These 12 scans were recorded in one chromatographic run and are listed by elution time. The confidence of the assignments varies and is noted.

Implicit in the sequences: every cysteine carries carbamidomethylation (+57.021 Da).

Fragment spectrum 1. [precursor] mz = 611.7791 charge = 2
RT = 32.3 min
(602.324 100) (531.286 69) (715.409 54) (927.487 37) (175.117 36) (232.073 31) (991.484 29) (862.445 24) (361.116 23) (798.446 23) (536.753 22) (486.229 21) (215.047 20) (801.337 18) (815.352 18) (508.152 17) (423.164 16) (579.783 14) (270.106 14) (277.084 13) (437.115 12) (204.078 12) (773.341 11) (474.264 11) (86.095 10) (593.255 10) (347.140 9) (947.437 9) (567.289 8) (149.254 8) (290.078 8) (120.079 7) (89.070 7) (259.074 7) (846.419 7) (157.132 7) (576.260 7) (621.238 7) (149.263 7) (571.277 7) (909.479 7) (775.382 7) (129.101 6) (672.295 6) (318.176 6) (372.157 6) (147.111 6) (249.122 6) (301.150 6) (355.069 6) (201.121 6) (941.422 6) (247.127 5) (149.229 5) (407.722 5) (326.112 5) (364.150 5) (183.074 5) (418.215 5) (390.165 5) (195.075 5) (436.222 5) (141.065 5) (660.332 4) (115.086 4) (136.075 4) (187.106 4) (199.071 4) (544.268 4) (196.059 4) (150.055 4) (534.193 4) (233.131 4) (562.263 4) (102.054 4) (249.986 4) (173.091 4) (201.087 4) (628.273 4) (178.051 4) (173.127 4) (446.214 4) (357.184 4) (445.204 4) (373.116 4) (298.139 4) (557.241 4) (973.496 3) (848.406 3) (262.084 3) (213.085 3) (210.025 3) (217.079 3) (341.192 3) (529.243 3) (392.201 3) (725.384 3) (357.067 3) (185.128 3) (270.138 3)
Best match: ACEM[Oxidation]IAGGVE[Methyl]R
Confidence in the match: 90%
Formula: C48H83N15O18S2 | Matched intensity: 57% | Organism: Methanococcus maripaludis | Observed mass: 1221.544 Da
Matched peaks:
m/z 86.10: imm L/I
m/z 102.05: imm E
m/z 157.13: int. IA-CO
m/z 175.12: y(1)
m/z 185.13: int. IA
m/z 204.08: a(2)
m/z 232.07: b(2)
m/z 259.07: int. EM[Oxidation]-H2O
m/z 262.08: int. CE-CO
m/z 277.08: int. EM[Oxidation]
m/z 290.08: int. CE
m/z 301.15: y(2)-NH3
m/z 318.18: y(2)
m/z 361.12: b(3)
m/z 372.16: int. EM[Oxidation]I-H2O
m/z 390.17: int. EM[Oxidation]I
m/z 437.12: int. CEM[Oxidation]
m/z 474.26: y(4)
m/z 508.15: b(4)
m/z 531.29: y(5)
m/z 576.26: y(10)^2+
m/z 579.78: prec-CH4SO^2+
m/z 602.32: y(6)
m/z 621.24: b(5)
m/z 628.27: b(6)-CH4SO
m/z 715.41: y(7)
m/z 798.45: y(8)-CH4SO
m/z 862.45: y(8)
m/z 927.49: y(9)-CH4SO
m/z 991.48: y(9)

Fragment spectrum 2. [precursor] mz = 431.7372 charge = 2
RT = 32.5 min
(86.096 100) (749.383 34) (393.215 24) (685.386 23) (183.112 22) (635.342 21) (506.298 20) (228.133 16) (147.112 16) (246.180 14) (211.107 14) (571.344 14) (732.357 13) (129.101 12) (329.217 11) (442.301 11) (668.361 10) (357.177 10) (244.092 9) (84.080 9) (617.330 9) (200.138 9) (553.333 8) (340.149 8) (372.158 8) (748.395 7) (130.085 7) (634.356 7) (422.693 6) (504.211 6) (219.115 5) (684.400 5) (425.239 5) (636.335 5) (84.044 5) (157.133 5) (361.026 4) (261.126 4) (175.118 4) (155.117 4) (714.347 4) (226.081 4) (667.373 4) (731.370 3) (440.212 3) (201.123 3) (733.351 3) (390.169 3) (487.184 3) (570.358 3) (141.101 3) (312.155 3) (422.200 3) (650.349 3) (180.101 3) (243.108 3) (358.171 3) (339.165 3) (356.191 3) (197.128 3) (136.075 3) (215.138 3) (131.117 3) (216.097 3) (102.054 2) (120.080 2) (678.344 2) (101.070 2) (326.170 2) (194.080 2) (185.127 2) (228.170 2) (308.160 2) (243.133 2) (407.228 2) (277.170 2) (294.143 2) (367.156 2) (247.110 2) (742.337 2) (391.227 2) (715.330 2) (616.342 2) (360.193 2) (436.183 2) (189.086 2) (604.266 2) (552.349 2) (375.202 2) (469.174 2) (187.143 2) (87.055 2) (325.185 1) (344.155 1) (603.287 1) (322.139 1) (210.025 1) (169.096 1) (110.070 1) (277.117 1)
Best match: LNQ[Deamidated]LM[Oxidation]VK
Confidence in the match: 98%
Formula: C37H67N9O12S | Matched intensity: 65% | Observed mass: 861.460 Da
Matched peaks:
m/z 84.08: imm K-NH3
m/z 86.10: imm L/I
m/z 87.06: imm N
m/z 129.10: y(1)-H2O
m/z 130.09: y(1)-NH3
m/z 147.11: y(1)
m/z 200.14: a(2)
m/z 211.11: b(2)-NH3
m/z 215.14: int. Q[Deamidated]L-CO
m/z 216.10: int. NQ[Deamidated]-CO
m/z 219.12: int. M[Oxidation]V-CO
m/z 228.13: b(2)
m/z 228.17: y(2)-H2O
m/z 243.13: int. Q[Deamidated]L
m/z 244.09: int. NQ[Deamidated]
m/z 246.18: y(2)
m/z 247.11: int. M[Oxidation]V
m/z 261.13: int. LM[Oxidation]
m/z 329.22: y(3)-CH4SO
m/z 339.17: b(3)-H2O
m/z 340.15: b(3)-NH3
m/z 357.18: b(3)
m/z 360.19: int. LM[Oxidation]V
m/z 375.20: y(3)-H2O
m/z 390.17: int. Q[Deamidated]LM[Oxidation]
m/z 393.22: y(3)
m/z 442.30: y(4)-CH4SO
m/z 504.21: int. NQ[Deamidated]LM[Oxidation]
m/z 506.30: y(4)
m/z 571.34: y(5)-CH4SO
m/z 635.34: y(5)
m/z 685.39: y(6)-CH4SO
m/z 732.36: y(6)-NH3
m/z 749.38: y(6)

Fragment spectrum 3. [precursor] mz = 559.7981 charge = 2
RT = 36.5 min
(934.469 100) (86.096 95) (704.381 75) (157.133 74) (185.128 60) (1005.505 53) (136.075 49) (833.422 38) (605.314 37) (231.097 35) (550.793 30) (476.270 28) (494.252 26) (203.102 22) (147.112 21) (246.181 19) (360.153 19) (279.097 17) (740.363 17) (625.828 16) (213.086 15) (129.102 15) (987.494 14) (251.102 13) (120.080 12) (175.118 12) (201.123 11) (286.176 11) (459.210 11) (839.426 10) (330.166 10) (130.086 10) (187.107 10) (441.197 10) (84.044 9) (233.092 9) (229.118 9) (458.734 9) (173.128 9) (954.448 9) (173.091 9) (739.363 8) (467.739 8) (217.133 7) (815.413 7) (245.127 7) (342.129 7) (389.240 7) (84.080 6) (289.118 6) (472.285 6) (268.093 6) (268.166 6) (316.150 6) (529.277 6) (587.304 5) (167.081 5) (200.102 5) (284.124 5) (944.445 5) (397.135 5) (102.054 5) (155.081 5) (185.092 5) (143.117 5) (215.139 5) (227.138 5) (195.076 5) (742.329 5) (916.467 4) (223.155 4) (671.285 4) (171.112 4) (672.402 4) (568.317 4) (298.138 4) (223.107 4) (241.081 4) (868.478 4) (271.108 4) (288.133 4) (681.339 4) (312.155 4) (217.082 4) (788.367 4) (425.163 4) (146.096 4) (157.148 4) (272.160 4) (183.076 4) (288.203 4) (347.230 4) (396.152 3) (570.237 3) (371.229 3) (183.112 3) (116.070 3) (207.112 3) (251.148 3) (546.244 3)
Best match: IATEVESE[Methyl]VK
Confidence in the match: 90%
Formula: C48H83N11O19 | Matched intensity: 69% | Observed mass: 1117.582 Da
Matched peaks:
m/z 84.04: imm E-H2O
m/z 84.08: imm K-NH3
m/z 86.10: imm L/I
m/z 102.05: imm E
m/z 129.10: y(1)-H2O
m/z 130.09: y(1)-NH3
m/z 147.11: y(1)
m/z 155.08: int. AT-H2O
m/z 157.13: a(2)
m/z 173.09: int. AT
m/z 185.13: b(2)
m/z 201.12: int. EV-CO
m/z 203.10: int. TE-CO
m/z 213.09: int. TE-H2O
m/z 217.08: int. ES
m/z 229.12: int. EV
m/z 231.10: int. TE
m/z 246.18: y(2)
m/z 268.17: b(3)-H2O
m/z 286.18: b(3)
m/z 298.14: int. VES-H2O
m/z 312.16: int. TEV-H2O
m/z 316.15: int. VES
m/z 330.17: int. TEV
m/z 371.23: y(3)-H2O
m/z 389.24: y(3)
m/z 458.73: y(8)-H2O^2+
m/z 459.21: int. TEVE
m/z 467.74: y(8)^2+
m/z 476.27: y(4)
m/z 494.25: y(9)-H2O^2+
m/z 550.79: prec-H2O^2+
m/z 587.30: y(5)-H2O
m/z 605.31: y(5)
m/z 704.38: y(6)
m/z 815.41: y(7)-H2O
m/z 833.42: y(7)
m/z 916.47: y(8)-H2O
m/z 934.47: y(8)
m/z 987.49: y(9)-H2O
m/z 1005.51: y(9)

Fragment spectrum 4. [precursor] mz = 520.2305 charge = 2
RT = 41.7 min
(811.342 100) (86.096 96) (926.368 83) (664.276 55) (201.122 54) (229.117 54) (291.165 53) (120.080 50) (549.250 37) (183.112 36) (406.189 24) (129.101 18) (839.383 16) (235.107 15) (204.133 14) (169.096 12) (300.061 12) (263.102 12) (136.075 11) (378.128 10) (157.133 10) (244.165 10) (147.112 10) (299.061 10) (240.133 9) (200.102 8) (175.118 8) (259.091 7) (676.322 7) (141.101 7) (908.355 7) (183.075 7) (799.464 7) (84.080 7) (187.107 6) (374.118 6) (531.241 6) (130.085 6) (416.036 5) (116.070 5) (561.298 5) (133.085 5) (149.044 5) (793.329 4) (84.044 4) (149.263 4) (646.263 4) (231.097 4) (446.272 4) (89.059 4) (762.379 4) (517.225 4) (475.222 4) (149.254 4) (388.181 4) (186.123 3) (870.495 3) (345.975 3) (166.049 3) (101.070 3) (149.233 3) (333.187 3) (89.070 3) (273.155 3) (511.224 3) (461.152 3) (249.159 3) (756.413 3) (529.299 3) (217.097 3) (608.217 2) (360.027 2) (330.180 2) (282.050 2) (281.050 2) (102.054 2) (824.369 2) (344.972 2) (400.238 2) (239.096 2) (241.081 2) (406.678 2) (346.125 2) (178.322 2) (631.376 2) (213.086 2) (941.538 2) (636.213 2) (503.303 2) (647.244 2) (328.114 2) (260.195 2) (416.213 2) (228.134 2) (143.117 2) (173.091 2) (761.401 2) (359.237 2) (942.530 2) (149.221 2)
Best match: LDFDE[Methyl]DSGK
Confidence in the match: 90%
Formula: C44H66N10O19 | Matched intensity: 71% | Organism: Methanococcus maripaludis | Observed mass: 1038.446 Da
Matched peaks:
m/z 84.08: imm K-NH3
m/z 86.10: imm L/I
m/z 120.08: imm F
m/z 129.10: y(1)-H2O
m/z 130.09: y(1)-NH3
m/z 147.11: y(1)
m/z 186.12: y(2)-H2O
m/z 187.11: y(2)-NH3
m/z 201.12: a(2)
m/z 204.13: y(2)
m/z 229.12: b(2)
m/z 231.10: int. DE[Methyl]-CO
m/z 235.11: int. DF-CO
m/z 241.08: int. DE[Methyl]-H2O
m/z 259.09: int. DE[Methyl]
m/z 263.10: int. DF
m/z 273.16: y(3)-H2O
m/z 291.17: y(3)
m/z 328.11: int. E[Methyl]DS-H2O
m/z 346.13: int. E[Methyl]DS
m/z 374.12: int. DE[Methyl]D
m/z 378.13: int. DFD
m/z 388.18: y(4)-H2O
m/z 406.19: y(4)
m/z 461.15: int. DE[Methyl]DS
m/z 511.22: prec-H2O^2+
m/z 531.24: y(5)-H2O
m/z 549.25: y(5)
m/z 646.26: y(6)-H2O
m/z 647.24: y(6)-NH3
m/z 664.28: y(6)
m/z 793.33: y(7)-H2O
m/z 811.34: y(7)
m/z 908.36: y(8)-H2O
m/z 926.37: y(8)

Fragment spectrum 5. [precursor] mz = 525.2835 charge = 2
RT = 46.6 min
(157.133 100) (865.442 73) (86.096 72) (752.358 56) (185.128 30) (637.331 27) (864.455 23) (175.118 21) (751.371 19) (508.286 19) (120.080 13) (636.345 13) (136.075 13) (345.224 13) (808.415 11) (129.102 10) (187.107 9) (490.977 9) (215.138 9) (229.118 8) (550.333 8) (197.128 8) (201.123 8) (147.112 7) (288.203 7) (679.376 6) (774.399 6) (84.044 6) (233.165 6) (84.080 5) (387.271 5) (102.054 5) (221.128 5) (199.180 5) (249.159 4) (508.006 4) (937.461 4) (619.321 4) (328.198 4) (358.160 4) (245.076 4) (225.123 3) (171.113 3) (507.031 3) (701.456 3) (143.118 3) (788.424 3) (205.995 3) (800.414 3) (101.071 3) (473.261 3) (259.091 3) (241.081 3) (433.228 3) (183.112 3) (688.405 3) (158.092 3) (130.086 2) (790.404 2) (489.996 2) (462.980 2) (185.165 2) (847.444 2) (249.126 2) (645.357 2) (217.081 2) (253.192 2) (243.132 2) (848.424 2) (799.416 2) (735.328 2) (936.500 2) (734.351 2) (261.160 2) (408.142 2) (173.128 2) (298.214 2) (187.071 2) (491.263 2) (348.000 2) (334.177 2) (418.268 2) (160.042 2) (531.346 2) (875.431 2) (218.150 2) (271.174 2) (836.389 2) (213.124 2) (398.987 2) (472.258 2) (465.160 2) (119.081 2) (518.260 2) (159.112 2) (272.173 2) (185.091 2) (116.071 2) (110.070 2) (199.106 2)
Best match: AIIDQ[Deamidated]YGIR
Confidence in the match: 98%
Formula: C47H76N12O15 | Matched intensity: 62% | Organism: Methanococcus maripaludis | Observed mass: 1048.552 Da
Matched peaks:
m/z 86.10: imm L/I
m/z 136.08: imm Y
m/z 143.12: int. GI-CO
m/z 157.13: a(2)
m/z 158.09: y(1)-NH3
m/z 171.11: int. GI
m/z 175.12: y(1)
m/z 185.13: b(2)
m/z 201.12: int. ID-CO
m/z 217.08: int. DQ[Deamidated]-CO
m/z 229.12: int. ID
m/z 245.08: int. DQ[Deamidated]
m/z 271.17: y(2)-NH3
m/z 288.20: y(2)
m/z 298.21: b(3)
m/z 328.20: y(3)-NH3
m/z 334.18: int. YGI
m/z 345.22: y(3)
m/z 358.16: int. IDQ[Deamidated]
m/z 408.14: int. DQ[Deamidated]Y
m/z 433.23: y(7)^2+
m/z 465.16: int. DQ[Deamidated]YG
m/z 491.26: y(4)-NH3
m/z 508.29: y(4)
m/z 637.33: y(5)
m/z 734.35: y(6)-H2O
m/z 735.33: y(6)-NH3
m/z 752.36: y(6)
m/z 848.42: y(7)-NH3
m/z 865.44: y(7)

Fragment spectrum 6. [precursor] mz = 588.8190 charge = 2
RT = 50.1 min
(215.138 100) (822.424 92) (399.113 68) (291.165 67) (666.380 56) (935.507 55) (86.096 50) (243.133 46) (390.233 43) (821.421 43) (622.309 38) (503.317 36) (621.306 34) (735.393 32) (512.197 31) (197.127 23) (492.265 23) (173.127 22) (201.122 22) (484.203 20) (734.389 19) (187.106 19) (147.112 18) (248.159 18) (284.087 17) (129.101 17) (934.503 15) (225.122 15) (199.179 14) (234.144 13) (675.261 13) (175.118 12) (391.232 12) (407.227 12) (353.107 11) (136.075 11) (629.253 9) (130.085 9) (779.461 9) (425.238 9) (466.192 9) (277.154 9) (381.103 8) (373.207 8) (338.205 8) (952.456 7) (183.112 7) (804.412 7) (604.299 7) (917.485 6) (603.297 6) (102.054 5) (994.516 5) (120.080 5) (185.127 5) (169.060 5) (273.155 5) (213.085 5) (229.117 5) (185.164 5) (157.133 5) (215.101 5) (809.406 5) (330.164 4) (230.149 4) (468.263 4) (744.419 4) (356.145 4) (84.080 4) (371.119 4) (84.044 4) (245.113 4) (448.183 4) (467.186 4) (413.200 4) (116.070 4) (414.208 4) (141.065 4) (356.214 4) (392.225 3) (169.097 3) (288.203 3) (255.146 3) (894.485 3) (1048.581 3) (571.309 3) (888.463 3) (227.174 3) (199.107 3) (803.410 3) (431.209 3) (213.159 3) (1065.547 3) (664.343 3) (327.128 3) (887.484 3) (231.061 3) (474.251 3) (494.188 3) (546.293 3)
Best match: ELLSIETE[Methyl]TK
Confidence in the match: 90%
Formula: C51H89N11O20 | Matched intensity: 33% | Observed mass: 1175.623 Da
Matched peaks:
m/z 84.04: imm E-H2O
m/z 84.08: imm K-NH3
m/z 86.10: imm L/I
m/z 102.05: a(1)
m/z 129.10: y(1)-H2O
m/z 130.09: y(1)-NH3
m/z 147.11: y(1)
m/z 215.14: a(2)
m/z 225.12: b(2)-H2O
m/z 230.15: y(2)-H2O
m/z 243.13: b(2)
m/z 248.16: y(2)
m/z 330.16: int. SIE
m/z 338.21: b(3)-H2O
m/z 356.21: b(3)
m/z 373.21: y(3)-H2O
m/z 425.24: b(4)-H2O
m/z 431.21: int. SIET
m/z 474.25: y(4)-H2O
m/z 492.27: y(4)
m/z 603.30: y(5)-H2O
m/z 621.31: y(5)
m/z 734.39: y(6)
m/z 803.41: y(7)-H2O
m/z 821.42: y(7)
m/z 917.49: y(8)-NH3
m/z 934.50: y(8)

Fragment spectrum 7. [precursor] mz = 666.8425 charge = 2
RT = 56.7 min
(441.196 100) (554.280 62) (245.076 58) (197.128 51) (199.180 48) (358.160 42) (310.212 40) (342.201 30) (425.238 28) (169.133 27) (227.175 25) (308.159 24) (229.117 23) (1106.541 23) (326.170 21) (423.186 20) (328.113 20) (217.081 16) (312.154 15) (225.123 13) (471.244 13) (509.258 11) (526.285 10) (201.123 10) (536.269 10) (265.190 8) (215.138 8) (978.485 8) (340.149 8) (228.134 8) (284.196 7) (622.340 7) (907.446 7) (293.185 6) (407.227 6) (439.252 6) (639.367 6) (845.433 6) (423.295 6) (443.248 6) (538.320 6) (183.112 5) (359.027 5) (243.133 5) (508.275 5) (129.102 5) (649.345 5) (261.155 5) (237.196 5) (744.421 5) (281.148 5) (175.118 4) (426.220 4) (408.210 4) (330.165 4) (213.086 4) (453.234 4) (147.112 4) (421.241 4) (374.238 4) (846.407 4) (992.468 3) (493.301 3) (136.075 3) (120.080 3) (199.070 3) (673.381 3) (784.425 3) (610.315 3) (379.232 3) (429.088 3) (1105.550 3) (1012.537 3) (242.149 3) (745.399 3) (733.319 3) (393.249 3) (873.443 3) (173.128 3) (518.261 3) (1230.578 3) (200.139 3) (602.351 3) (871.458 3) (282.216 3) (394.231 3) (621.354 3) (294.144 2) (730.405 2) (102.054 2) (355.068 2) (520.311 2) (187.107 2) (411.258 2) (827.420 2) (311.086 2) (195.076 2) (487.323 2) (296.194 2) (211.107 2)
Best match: INLM[Oxidation]N[Deamidated]DLGNLAK
Confidence in the match: 65%
Observed mass: 1331.670 Da
Matched peaks:
m/z 129.10: y(1)-H2O
m/z 147.11: y(1)
m/z 200.14: a(2)
m/z 201.12: y(2)-NH3
m/z 211.11: b(2)-NH3
m/z 228.13: b(2)
m/z 730.41: y(7)
m/z 827.42: y(8)-H2O
m/z 845.43: y(8)
m/z 992.47: y(9)
m/z 1105.55: y(10)

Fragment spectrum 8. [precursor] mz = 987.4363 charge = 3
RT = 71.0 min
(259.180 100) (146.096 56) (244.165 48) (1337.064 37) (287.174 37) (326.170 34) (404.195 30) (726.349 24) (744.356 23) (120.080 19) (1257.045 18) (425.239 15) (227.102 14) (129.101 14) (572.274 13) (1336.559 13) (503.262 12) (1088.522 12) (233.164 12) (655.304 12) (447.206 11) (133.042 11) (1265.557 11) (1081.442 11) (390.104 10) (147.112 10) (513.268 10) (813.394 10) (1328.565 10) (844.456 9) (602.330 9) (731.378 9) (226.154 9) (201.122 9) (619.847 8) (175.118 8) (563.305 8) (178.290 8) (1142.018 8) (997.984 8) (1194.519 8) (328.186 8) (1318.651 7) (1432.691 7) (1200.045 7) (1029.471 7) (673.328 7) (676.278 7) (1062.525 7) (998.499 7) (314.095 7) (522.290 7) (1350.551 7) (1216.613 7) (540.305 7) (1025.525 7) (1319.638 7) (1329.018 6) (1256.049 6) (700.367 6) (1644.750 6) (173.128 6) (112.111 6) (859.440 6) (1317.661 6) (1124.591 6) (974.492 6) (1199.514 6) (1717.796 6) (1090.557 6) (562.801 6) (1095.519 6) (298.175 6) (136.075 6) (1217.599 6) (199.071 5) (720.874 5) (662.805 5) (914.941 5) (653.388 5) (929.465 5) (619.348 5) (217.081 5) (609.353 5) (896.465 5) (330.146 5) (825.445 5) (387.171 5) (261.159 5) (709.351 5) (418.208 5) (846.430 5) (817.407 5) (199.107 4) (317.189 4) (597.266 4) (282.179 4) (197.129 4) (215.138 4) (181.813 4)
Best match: no reliable match
Observed mass: 2959.287 Da

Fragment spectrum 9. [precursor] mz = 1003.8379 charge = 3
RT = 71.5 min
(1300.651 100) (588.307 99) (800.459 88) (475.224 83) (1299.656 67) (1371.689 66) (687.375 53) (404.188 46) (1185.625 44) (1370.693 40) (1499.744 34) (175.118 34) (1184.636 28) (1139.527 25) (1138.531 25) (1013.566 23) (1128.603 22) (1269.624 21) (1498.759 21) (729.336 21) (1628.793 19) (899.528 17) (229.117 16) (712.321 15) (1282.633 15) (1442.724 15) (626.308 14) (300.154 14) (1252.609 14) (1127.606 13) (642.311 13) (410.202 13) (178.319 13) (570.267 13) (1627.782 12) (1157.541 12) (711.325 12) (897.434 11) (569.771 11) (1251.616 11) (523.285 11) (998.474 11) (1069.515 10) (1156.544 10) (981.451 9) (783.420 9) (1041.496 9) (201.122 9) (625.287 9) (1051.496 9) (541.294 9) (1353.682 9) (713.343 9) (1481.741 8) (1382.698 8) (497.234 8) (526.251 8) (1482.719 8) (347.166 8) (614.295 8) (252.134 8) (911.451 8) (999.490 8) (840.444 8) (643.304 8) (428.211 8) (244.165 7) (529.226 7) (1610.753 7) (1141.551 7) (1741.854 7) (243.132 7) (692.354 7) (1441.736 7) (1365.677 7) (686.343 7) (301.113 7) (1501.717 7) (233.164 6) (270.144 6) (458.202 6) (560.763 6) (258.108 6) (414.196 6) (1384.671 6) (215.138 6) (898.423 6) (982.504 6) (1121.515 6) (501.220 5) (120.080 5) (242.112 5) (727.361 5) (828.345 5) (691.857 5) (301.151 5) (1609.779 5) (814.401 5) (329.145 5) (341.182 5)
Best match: IDIGNESPATASLIEGAAN[Deamidated]GNNVLVIAGGDR
Confidence in the match: 75%
Alternatives: IDIGNESPATASLIEGAANGN[Deamidated]NVLVIAGGDR, probability 20%
Organism: Methanococcus maripaludis | Observed mass: 3008.492 Da
Matched peaks, taking the likeliest candidate:
m/z 175.12: y(1)
m/z 201.12: a(2)
m/z 215.14: int. IE-CO
m/z 229.12: b(2)
m/z 243.13: int. IE
m/z 252.13: int. PAT-H2O
m/z 258.11: int. EGA
m/z 270.14: int. PAT
m/z 300.15: int. IEG
m/z 301.11: int. GNE
m/z 329.15: int. EGAA
m/z 341.18: int. PATA
m/z 347.17: y(3)
m/z 404.19: y(4)
m/z 414.20: int. IGNE
m/z 428.21: int. PATAS
m/z 458.20: y(5)-NH3
m/z 475.22: y(5)
m/z 541.29: int. PATASL
m/z 588.31: y(6)
m/z 625.29: b(6)-NH3
m/z 642.31: b(6)
m/z 687.38: y(7)
m/z 711.33: b(7)-H2O
m/z 712.32: b(7)-NH3
m/z 729.34: b(7)
m/z 783.42: y(8)-NH3
m/z 800.46: y(8)
m/z 814.40: y(17)^2+
m/z 897.43: b(9)
m/z 899.53: y(9)
m/z 981.45: b(10)-NH3
m/z 998.47: b(10)
m/z 1013.57: y(10)
m/z 1051.50: b(11)-H2O
m/z 1069.52: b(11)
m/z 1127.61: y(11)
m/z 1138.53: b(12)-H2O
m/z 1139.53: b(12)-NH3
m/z 1156.54: b(12)
m/z 1157.54: b(12) isotope
m/z 1184.64: y(12)
m/z 1251.62: b(13)-H2O
m/z 1252.61: b(13)-NH3
m/z 1269.62: b(13)
m/z 1282.63: y(13)-NH3
m/z 1299.66: y(13)
m/z 1300.65: y(13) isotope
m/z 1353.68: y(14)-NH3
m/z 1365.68: b(14)-NH3
m/z 1370.69: y(14)
m/z 1371.69: y(14) isotope
m/z 1382.70: b(14)
m/z 1441.74: y(15)
m/z 1481.74: y(16)-NH3
m/z 1498.76: y(16)
m/z 1609.78: y(17)-H2O
m/z 1610.75: y(17)-NH3
m/z 1627.78: y(17)
m/z 1628.79: y(17) isotope

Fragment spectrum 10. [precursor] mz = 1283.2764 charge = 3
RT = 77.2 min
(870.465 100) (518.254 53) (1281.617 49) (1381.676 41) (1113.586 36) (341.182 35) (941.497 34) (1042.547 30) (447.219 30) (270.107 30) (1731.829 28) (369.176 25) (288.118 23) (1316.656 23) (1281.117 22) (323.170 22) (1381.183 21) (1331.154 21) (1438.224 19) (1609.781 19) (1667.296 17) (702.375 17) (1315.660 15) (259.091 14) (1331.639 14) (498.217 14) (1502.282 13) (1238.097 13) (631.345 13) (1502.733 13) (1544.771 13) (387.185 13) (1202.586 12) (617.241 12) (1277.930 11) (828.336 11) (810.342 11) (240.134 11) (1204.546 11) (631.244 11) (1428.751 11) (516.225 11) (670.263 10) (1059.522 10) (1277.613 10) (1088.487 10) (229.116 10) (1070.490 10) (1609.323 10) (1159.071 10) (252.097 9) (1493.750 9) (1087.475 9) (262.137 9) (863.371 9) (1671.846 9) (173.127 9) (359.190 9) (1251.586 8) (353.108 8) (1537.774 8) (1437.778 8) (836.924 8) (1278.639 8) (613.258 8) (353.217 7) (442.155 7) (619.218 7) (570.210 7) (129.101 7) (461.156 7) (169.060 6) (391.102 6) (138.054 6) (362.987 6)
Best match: EGTVEDGSAQITVSASAESDEIKDLW[Oxidation]ATAPAAIAGQDK
Confidence in the match: 40%
Observed mass: 3846.807 Da
Matched peaks:
m/z 129.10: y(1)-H2O
m/z 169.06: b(2)-H2O
m/z 229.12: int. VE
m/z 240.13: int. APA
m/z 262.14: y(2)
m/z 270.11: b(3)-H2O
m/z 288.12: b(3)
m/z 341.18: int. ATAP
m/z 353.22: int. PAAI
m/z 359.19: a(4)
m/z 369.18: b(4)-H2O
m/z 387.19: b(4)
m/z 447.22: y(4)
m/z 498.22: b(5)-H2O
m/z 516.23: b(5)
m/z 518.25: y(5)
m/z 631.35: y(6)
m/z 670.26: b(7)-H2O
m/z 702.38: y(7)
m/z 828.34: b(9)-H2O
m/z 870.47: y(9)
m/z 941.50: y(10)
m/z 1042.55: y(11)
m/z 1087.48: b(11)
m/z 1088.49: b(11) isotope
m/z 1113.59: y(12)
m/z 1277.61: prec-NH3^3+
m/z 1281.12: y(25)^2+
m/z 1281.62: y(25)^2+ isotope
m/z 1315.66: y(13)
m/z 1316.66: y(13) isotope
m/z 1381.18: y(27)^2+
m/z 1381.68: y(27)^2+ isotope
m/z 1428.75: y(14)
m/z 1671.85: y(16)

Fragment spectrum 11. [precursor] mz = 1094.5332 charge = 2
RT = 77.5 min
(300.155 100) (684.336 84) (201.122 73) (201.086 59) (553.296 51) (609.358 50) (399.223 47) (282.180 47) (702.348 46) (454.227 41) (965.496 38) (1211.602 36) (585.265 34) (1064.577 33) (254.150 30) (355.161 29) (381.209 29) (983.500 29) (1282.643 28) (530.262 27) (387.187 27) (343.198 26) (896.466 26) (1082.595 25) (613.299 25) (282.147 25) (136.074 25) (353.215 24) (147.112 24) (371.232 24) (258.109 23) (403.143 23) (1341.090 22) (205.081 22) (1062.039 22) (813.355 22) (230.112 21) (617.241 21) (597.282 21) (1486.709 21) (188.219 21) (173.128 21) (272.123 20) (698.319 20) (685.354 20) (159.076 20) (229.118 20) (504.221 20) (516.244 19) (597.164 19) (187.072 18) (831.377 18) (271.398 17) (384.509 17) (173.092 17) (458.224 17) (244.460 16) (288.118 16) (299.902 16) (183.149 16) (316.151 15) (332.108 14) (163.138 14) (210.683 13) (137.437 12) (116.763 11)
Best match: EAVVMTAPIAVLDSEASLDAAD
Confidence in the match: 90%
Formula: C93H154N22O36S | Matched intensity: 48% | Observed mass: 2187.052 Da | Termini: one end was not made by the enzyme
Matched peaks:
m/z 173.09: a(2)
m/z 187.07: y(2)-H2O
m/z 201.09: b(2)
m/z 205.08: y(2)
m/z 258.11: y(3)-H2O
m/z 282.15: b(3)-H2O
m/z 282.18: int. API
m/z 288.12: int. SEA
m/z 300.16: b(3)
m/z 316.15: int. LDS
m/z 332.11: int. DSE
m/z 353.22: int. APIA
m/z 381.21: b(4)-H2O
m/z 387.19: int. ASLD
m/z 399.22: b(4)
m/z 403.14: int. DSEA
m/z 504.22: y(5)
m/z 530.26: b(5)
m/z 609.36: int. PIAVLD
m/z 613.30: b(6)-H2O
m/z 684.34: b(7)-H2O
m/z 702.35: b(7)
m/z 965.50: b(10)-H2O
m/z 1064.58: b(11)-H2O
m/z 1082.60: b(11)
m/z 1486.71: y(15)

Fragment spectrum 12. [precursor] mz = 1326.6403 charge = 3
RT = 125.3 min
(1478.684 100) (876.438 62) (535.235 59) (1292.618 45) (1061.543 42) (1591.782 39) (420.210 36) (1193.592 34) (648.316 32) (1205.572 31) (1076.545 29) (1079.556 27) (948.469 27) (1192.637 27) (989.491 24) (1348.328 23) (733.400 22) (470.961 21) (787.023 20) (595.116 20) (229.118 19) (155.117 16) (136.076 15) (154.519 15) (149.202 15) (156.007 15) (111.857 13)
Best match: IGTLTYSETIIEDESTVEYQIIGESESIDLLDGTDK as its M+1 isotope
Confidence in the match: 90%
Formula: C172H274N38O69 | Matched intensity: 74% | Observed mass: 3976.899 Da (M+1 peak)
Matched peaks:
m/z 136.08: imm Y
m/z 229.12: int. VE
m/z 420.21: y(4)
m/z 535.24: y(5)
m/z 648.32: y(6)
m/z 876.44: y(8)
m/z 948.47: b(9)-H2O
m/z 989.49: y(18)-H2O^2+
m/z 1061.54: b(10)-H2O
m/z 1076.55: y(10)
m/z 1079.56: b(10)
m/z 1192.64: b(11)
m/z 1205.57: y(11)
m/z 1292.62: y(12)
m/z 1478.68: y(14)
m/z 1591.78: y(15)

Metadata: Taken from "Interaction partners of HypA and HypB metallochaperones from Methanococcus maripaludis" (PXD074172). The sample is from Methanococcus maripaludis. The study identifies proteins that interact with the nickel metallochaperones HypA and HypB in the methanogen Methanococcus maripaludis. Strep-tagged HypA or HypB was overexpressed in M. maripaludis and affinity purified, and co-purifying proteins were identified by LC-MS/MS. Conditions of this sample: material: Strep-Tactin affinity-purified protein complexes. Proteolytic enzyme: trypsin. Measured on Orbitrap Fusion Lumos.